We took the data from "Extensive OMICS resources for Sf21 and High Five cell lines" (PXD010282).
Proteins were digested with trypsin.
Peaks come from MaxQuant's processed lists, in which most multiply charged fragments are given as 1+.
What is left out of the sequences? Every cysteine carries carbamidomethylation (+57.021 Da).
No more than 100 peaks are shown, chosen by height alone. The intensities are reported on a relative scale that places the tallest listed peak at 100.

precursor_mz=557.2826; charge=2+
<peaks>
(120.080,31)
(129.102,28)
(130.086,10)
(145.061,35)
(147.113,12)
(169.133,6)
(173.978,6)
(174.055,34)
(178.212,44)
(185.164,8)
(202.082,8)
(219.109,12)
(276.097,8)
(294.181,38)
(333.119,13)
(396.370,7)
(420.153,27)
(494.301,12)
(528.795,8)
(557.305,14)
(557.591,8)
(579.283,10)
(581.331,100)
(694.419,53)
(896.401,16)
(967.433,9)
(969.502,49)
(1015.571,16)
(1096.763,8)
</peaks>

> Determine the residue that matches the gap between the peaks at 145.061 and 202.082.
That is a gap of 57.021, so it matches glycine (G) (residue mass 57.021).

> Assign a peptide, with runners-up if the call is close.
SGGW[Dioxidation]ISSLFK (0.90)

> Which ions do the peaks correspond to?
immonium F 120.080, y1-H2O 129.102, y1-NH3 130.086, b2 145.061, y1 147.113, b3 202.082, internal GW[Dioxidation] 276.097, y2 294.181, internal GGW[Dioxidation] 333.119, b4 420.153, y4 494.301, y5 581.331, y6 694.419, y8 969.502

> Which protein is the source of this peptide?
ATP-dependent RNA helicase (SFRICE_008697, A0A2H1WJX6, Spodoptera frugiperda), residues 116 to 125; it is shared, with other genes numbering 2.

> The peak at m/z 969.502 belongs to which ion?
Assignment for m/z 969.502: y8, i.e. the last 8 residues (GWISSLFK), charge 1+.

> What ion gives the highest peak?
Peak m/z 581.331 -> y5: the last 5 residues (SSLFK), charge 1+.